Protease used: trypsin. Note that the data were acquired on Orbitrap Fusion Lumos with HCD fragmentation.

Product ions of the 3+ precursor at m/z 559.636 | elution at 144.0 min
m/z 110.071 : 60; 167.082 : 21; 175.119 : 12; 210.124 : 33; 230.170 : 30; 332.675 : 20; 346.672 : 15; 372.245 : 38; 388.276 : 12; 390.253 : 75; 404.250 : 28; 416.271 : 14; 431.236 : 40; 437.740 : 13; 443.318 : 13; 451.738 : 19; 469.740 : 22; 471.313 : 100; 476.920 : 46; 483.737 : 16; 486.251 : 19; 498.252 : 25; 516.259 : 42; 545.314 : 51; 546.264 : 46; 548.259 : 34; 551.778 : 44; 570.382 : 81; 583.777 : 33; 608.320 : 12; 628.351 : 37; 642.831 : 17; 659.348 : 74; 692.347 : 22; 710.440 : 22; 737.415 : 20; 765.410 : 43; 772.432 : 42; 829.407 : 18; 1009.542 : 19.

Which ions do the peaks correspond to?
175.12	y1 +R
431.24	y3 +QQ
546.26	y4 +D
659.35	y5 +L
772.43	y6 +L
372.25	b2 +(+229.16)-AA
471.31	b3 +V
570.38	b4 +V
1009.54	y9-H3PO4
710.44	b6-H3PO4
443.32	a3
230.17	intact tag

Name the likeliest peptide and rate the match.
(+229.16)-AAVVAS(+79.97)PLLDQQR 0.99